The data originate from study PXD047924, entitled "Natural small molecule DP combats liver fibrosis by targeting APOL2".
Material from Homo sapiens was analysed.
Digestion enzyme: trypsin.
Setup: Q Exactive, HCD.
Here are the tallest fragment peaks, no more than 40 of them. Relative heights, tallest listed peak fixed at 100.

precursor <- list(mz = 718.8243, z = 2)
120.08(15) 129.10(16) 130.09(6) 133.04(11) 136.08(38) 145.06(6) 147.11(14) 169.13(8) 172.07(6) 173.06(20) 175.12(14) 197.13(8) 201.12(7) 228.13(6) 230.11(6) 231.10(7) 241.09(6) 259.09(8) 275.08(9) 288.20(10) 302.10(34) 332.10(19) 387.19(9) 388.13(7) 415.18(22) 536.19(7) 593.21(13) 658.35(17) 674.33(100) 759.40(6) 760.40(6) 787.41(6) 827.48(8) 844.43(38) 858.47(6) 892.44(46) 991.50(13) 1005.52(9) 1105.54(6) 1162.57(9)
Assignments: 120.08 [immonium F] | 133.04 [immonium C(cam)] | 172.07 [GN internal] | 175.12 [y1] | 275.08 [b2] | 288.20 [y2] | 332.10 [b3] | 593.21 [b5] | 674.33 [y5] | 787.41 [y6] | 844.43 [y7] | 991.50 [y8] | 1105.54 [y9] | 1162.57 [y10]
Potential peptides:
1. [Carbamyl]-AC[Carbamidomethyl]GNFGIPC[Carbamidomethyl]ELR	90%
Modifications: carbamylation on the N-terminus, carbamidomethylation on C2 and carbamidomethylation on C9; Chemical formula: C59H93N19O19S2; Monoisotopic mass: 1435.6337 Da; Error: +0.3 ppm; Explained intensity: 45%; Bonds covered: 8 of 11; Source protein: Bifunctional phosphoribosylaminoimidazole carboxylase/phosphoribosylaminoimidazole succinocarboxamide synthetase (PAICS, P22234); Position in protein: 287-298; Order not shown by the fragments: A1-C2, P8-E10